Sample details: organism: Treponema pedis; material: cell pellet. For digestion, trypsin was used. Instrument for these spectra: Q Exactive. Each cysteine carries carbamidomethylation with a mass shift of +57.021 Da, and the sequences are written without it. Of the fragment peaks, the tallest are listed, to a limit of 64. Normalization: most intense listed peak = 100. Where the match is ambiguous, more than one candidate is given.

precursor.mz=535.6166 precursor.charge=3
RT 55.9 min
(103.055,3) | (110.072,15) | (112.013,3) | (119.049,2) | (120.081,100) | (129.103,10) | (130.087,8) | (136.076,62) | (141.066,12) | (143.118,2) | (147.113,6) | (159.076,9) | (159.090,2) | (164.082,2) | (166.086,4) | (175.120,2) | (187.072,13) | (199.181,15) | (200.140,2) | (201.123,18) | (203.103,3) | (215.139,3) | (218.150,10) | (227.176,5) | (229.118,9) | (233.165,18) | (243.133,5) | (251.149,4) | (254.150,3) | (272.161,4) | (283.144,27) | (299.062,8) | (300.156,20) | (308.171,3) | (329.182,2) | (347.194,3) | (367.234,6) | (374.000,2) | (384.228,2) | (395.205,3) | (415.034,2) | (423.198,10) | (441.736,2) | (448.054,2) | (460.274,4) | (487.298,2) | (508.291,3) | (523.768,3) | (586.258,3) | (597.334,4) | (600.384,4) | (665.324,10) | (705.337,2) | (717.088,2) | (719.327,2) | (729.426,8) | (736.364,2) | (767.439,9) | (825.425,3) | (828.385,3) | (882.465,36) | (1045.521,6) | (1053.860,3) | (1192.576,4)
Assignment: ADLIFYN[Deamidated]GLHLEAK
Chance of being right: 99%
Modified residues: deamidation on N7 | Formula: C75H113N17O22 | Mass error: +2.1 ppm | Intensity explained: 72% | Bond coverage: 11 of 13 | Source protein: Zinc ABC transporter periplasmic zinc-binding protein (troA, S6A9A4) | Order not fixed by the main ion series: A1-D2, G8-L9
Annotation:
mz,ion
147.113,y1 +K
218.150,y2 +A
347.194,y3 +E
460.274,y4 +L
597.334,y5 +H
767.439,y7 +GL
384.228,y7++
882.465,y8 +N[Deamidated]
441.736,y8++
1045.521,y9 +Y
1192.576,y10 +F
187.072,b2 +AD
300.156,b3 +L
129.103,y1-H2O
130.087,y1-NH3
200.140,y2-H2O
201.123,y2-NH3
329.182,y3-H2O
159.076,a2
272.161,a3
199.181,int(LI-CO)
215.139,int(LE-CO)
227.176,int(LI)
229.118,int(DL)
243.133,int(LE)
251.149,int(LH)
308.171,int(GLH)
423.198,int(N[Deamidated]GLH)
110.072,immonium H
120.081,immonium F
136.076,immonium Y